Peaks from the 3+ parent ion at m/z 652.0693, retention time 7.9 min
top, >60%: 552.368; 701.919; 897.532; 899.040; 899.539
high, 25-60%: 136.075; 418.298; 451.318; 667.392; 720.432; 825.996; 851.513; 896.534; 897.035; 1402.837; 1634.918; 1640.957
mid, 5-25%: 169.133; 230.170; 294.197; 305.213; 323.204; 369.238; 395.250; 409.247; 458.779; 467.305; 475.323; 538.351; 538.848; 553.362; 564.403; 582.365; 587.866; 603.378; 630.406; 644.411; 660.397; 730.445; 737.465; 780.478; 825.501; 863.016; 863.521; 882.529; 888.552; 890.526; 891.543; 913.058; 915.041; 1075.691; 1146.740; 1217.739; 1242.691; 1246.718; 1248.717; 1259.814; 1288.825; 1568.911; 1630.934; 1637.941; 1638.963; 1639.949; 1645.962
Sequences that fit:
- [TMTpro]-LYRPVAVALDTK[TMTpro] (99%)
PTMs: a TMTpro tag on the N-terminus and a TMTpro tag on K12
Elemental formula: C78[13C]14H154N18[15N]4O23
Monoisotopic mass: 1953.1908 Da
Intensity explained: 40%
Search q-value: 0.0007
Protein match: Pyruvate kinase PKM (PKM, P14618)
Protein positions: 104-115
Protein's organism: Homo sapiens
Peptide ends: one end was not made by the enzyme
Annotation: {"552.368": "y2", "701.919": "b10(2+)", "667.392": "y3", "136.075": "imm Y", "451.318": "y1", "1402.837": "b10", "418.298": "b1", "851.513": "y5", "720.432": "b3-NH3", "644.411": "b9(2+)", "780.478": "y4", "305.213": "intact tag", "409.247": "b4-NH3(2+)", "458.779": "b5-NH3(2+)", "553.362": "a2", "587.866": "b8(2+)", "369.238": "b3(2+)", "737.465": "b3", "1217.739": "y9"}

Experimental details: The sample was obtained from Homo sapiens. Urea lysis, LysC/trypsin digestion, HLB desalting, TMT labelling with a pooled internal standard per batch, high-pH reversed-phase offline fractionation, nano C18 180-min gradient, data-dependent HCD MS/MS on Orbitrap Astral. Recorded for this sample: run type: fraction series; material: spinal cord tissue; extract: high-pH reversed-phase peptide fraction; fraction: 28. Proteins were digested with trypsin. Acquired on Orbitrap Astral with HCD.